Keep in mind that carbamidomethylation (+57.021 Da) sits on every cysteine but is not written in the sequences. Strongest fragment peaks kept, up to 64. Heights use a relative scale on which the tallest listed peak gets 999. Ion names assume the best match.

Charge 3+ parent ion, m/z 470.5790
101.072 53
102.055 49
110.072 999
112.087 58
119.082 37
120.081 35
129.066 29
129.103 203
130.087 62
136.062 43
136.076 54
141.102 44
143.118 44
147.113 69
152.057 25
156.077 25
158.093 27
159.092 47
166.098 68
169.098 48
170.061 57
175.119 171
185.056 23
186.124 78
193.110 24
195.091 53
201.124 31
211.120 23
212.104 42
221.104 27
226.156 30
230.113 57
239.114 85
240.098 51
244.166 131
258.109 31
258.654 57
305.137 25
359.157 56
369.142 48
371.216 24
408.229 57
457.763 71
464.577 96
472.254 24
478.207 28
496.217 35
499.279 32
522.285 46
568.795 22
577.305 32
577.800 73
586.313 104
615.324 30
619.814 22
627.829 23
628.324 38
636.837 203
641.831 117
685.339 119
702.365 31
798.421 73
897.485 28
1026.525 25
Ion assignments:
H immonium: 110.07
y(11)^2+: 636.84
y(1): 175.12
y(6)-NH3: 685.34
y(10)^2+: 586.31
precursor-H2O^3+: 464.58
b(2): 239.11
y(7)-NH3: 798.42
y(10)-NH3^2+: 577.80
y(8)^2+: 457.76
R-NH3 immonium: 112.09
y(4)^2+: 258.65
y(7)^2+: 408.23
internal-TQ: 230.11
internal-TQE: 359.16
Q immonium: 101.07
b(4)-NH3^2+: 240.10
E immonium: 102.06
y(9)^2+: 522.29
internal-TQ-H2O: 212.10
b(4): 496.22
y(10)-H2O^2+: 577.31
y(4)-NH3: 499.28
internal-QE: 258.11
y(6): 702.37
b(4)-H2O: 478.21
y(8)-NH3: 897.49
y(1)-NH3: 158.09
b(2)-H2O: 221.10
y(9)-NH3: 1026.53
y(3)-NH3: 371.22
y(11)-H2O^2+: 627.83
a(2): 211.12
Rank 1: HTQEVLGEQGRR (99%)
Modified residues: none
Error: -1.4 ppm
From protein: 40S ribosomal protein S3 (crp-10, Q7RV52)
Organism: Neurospora crassa
Measured neutral mass: 1408.715 Da
Residues the ladder does not order: G7-E8, Q9-R11

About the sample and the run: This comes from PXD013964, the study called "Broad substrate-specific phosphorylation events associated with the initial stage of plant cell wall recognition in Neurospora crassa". Sample organism: Neurospora crassa. Sample details: strain: FGSC 2489; genotype: wild type; medium: Vogel's salts, pre-grown on 2% sucrose; treatment: D-galacturonic acid + L-rhamnose; dose: 1 mM each; time: 2 minute. The enzyme used for digestion was trypsin. Acquisition instrument: Q Exactive.